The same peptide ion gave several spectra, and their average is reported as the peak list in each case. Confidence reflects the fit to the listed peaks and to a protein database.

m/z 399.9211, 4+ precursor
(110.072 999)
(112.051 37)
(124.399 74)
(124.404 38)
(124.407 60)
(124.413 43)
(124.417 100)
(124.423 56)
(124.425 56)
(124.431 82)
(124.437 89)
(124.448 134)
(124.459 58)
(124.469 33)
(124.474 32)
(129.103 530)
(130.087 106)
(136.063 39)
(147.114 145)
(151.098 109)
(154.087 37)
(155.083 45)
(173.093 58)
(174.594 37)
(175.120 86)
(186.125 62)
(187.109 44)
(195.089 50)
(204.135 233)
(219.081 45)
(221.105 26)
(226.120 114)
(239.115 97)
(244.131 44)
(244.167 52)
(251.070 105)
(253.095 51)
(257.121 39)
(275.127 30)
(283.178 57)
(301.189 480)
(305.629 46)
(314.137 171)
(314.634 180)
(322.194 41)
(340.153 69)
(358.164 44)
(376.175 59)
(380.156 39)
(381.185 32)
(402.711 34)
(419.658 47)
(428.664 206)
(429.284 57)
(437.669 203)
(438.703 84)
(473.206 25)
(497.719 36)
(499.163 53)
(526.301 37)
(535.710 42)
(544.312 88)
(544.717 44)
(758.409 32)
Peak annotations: 147.114 -> y1, 204.135 -> y2, 301.189 -> y3, 151.098 -> y3^2, 429.284 -> y4, 544.312 -> y5, 322.194 -> y6^2, 758.409 -> y7, 381.185 -> y10^3, 239.115 -> b2, 129.103 -> y1-H2O, 130.087 -> y1-NH3, 186.125 -> y2-H2O, 187.109 -> y2-NH3, 283.178 -> y3-H2O, 526.301 -> y5-H2O, 221.105 -> b2-H2O, 155.083 -> int PG, 244.131 -> int DK, 253.095 -> int HD, 499.163 -> int HDMD, 110.072 -> immonium H
Likeliest peptide: HTH(+79.97)HDMDVDKPGK (confidence 0.99)
Modified residues: phosphorylation on H3 | Chemical formula: C63H98N21O24PS | Calculated monoisotopic mass: 1595.6552 Da | Share of listed intensity explained: 54% | Cleavages seen: 9 of 12 | From protein: Molybdopterin-guanine dinucleotide biosynthesis adapter protein (mobB, P32125) | Position in protein: 43-55 | Protein's organism: Escherichia coli

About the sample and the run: Species sampled: Escherichia coli. Note that fragmentation was by HCD.